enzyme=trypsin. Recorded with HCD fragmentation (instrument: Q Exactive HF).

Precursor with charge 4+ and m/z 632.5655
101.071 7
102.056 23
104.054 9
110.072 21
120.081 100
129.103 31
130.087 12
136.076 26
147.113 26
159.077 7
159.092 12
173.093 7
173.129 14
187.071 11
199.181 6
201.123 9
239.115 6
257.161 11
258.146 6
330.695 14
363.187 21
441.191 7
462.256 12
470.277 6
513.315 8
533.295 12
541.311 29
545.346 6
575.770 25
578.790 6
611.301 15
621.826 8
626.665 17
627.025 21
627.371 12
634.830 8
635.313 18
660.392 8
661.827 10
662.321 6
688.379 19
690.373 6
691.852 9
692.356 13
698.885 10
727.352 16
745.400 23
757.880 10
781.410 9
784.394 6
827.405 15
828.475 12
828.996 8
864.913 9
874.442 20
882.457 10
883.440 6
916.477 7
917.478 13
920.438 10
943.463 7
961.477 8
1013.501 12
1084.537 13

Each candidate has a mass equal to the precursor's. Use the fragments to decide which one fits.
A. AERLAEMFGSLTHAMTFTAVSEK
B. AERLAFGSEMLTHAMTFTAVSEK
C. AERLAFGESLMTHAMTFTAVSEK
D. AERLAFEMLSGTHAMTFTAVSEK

C
The b and y ions that match come to 13 for A, 17 for B, 20 for C and 15 for D.

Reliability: 0.99
Annotation:
147.113,y(1)
363.187,y(3)
462.256,y(4)
533.295,y(5)
781.410,y(7)
882.457,y(8)
1013.501,y(9)
1084.537,y(10)
611.301,y(11)(2+)
661.827,y(12)(2+)
727.352,y(13)(2+)
827.405,y(15)(2+)
920.438,y(17)(2+)
470.277,b(4)
541.311,b(5)
688.379,b(6)
745.400,b(7)
874.442,b(8)
961.477,b(9)
757.880,b(14)(2+)
129.103,y(1)-18
130.087,y(1)-17
258.146,y(2)-18
943.463,b(9)-18
864.913,b(16)-18(2+)
173.093,a(2)
513.315,a(5)
159.077,GE-28 internal
173.129,SL-28 internal
187.071,GE internal
201.123,SL internal
239.115,TH internal
441.191,MTHA internal
102.056,imm(E)
104.054,imm(M)
110.072,imm(H)
120.081,imm(F)